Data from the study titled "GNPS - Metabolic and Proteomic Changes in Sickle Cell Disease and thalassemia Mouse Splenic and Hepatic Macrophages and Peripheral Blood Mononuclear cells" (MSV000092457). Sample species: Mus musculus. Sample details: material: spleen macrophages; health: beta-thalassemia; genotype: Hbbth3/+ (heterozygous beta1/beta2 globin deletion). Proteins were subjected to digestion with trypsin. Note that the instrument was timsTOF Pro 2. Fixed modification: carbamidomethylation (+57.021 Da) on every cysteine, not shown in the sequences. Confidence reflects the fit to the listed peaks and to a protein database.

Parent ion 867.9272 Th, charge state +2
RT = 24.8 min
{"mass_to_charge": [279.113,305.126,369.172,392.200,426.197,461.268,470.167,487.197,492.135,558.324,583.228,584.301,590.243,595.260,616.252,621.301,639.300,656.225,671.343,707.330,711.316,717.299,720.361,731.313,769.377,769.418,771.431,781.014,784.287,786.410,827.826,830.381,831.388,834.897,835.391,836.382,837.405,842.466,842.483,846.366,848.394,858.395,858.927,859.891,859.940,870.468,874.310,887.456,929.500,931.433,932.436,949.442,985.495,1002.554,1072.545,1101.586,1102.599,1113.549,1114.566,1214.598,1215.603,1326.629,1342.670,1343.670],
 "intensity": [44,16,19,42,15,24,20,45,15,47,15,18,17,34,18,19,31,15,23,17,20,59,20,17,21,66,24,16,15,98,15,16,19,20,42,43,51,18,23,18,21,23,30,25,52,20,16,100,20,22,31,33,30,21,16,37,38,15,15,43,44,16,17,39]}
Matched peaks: 786.41: y7, 887.46: y8, 1101.59: y10, 487.20: b4, 848.39: b7, 949.44: b8, 671.34: y6-H2O, 769.38: y7-NH3, 1342.67: y12-NH3, 470.17: b4-NH3, 616.25: b5-H2O, 717.30: b6-H2O, 830.38: b7-H2O, 931.43: b8-H2O, 858.93: p-H2O 2+, 1102.60: y10 M+1
Top hit: CKSQ[Ammonia-loss]FTITPGSEQIR
Reliability: speculative, 35%
Neutral mass: 1733.840 Da